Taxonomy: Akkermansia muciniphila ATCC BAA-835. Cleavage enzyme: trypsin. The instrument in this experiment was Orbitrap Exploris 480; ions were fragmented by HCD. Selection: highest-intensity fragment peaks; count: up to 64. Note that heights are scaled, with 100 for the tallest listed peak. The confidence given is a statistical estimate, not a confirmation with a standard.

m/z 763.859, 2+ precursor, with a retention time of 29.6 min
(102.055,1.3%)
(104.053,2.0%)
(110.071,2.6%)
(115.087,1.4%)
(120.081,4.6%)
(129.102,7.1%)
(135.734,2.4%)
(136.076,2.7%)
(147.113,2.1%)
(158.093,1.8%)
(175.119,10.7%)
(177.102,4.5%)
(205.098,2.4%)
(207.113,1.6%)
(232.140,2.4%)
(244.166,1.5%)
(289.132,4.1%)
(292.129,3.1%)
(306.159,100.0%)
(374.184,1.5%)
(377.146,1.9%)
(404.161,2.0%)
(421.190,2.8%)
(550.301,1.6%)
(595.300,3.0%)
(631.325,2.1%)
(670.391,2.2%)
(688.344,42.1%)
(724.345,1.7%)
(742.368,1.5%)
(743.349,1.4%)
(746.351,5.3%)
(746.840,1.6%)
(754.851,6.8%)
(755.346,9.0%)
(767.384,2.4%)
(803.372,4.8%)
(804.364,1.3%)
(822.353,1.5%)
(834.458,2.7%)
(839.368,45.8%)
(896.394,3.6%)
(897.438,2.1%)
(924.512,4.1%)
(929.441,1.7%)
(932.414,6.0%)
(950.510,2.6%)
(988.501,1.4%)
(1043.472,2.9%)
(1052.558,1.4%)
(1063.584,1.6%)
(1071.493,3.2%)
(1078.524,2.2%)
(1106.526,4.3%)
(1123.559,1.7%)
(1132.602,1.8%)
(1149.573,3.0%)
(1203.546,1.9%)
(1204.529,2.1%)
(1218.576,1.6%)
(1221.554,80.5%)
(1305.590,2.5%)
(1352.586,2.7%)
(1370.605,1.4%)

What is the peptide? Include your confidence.
GFSFREDGPLDMR, probability 99%

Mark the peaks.
mz,ion
306.159,y2
1221.554,b11
839.368,b7
688.344,y6
175.119,y1
755.346,precursor-NH3(2+)
754.851,precursor-H2O(2+)
932.414,y8
803.372,y7
120.081,immonium F
177.102,a2
1106.526,b10
289.132,y2-NH3
896.394,b8
1071.493,y9-NH3
292.129,b3
595.300,b5
421.190,y3
1352.586,b12
1305.590,y11-NH3
205.098,b2
1078.524,a10
1204.529,b11-NH3
631.325,y5
404.161,y3-NH3
104.053,immonium M
1203.546,b11-H2O
158.093,y1-NH3
724.345,b6
102.055,immonium E